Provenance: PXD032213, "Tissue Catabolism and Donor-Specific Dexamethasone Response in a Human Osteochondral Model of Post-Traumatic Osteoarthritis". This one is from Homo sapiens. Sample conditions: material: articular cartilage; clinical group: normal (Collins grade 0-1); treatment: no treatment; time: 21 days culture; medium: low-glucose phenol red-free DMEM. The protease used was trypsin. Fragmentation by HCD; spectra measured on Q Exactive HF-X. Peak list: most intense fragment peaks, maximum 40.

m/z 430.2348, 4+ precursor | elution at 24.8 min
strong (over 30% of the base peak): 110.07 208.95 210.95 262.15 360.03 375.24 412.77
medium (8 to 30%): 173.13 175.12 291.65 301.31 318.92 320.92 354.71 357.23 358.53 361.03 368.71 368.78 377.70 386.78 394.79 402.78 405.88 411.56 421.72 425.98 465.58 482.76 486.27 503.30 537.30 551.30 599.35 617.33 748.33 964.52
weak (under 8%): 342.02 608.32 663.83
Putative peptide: SLRELHLDHNQISR - 0.99
Mods: none | Elemental formula: C72H120N26O23 | Monoisotopic mass: 1716.9020 Da | Mass error: +4.7 ppm | Intensity explained: 43% | Bond coverage: 10 of 13 | Organism: Homo sapiens | Precursor neutral mass: 1716.910 Da | Order not shown by the fragments: S1-R3, L7-D8
Fragment matches:
mz,ion
175.12,y(1)
262.15,y(2)
375.24,y(3)
503.30,y(4)
617.33,y(5)
377.70,y(6)^2
411.56,y(10)^3
357.23,b(3)
486.27,b(4)
599.35,b(5)
368.71,b(6)^2
964.52,b(8)
482.76,b(8)^2
551.30,b(9)^2
608.32,b(10)^2
405.88,b(10)^3
663.83,b(11)-NH3^2
173.13,a(2)
425.98,precursor-NH3^4
110.07,immonium H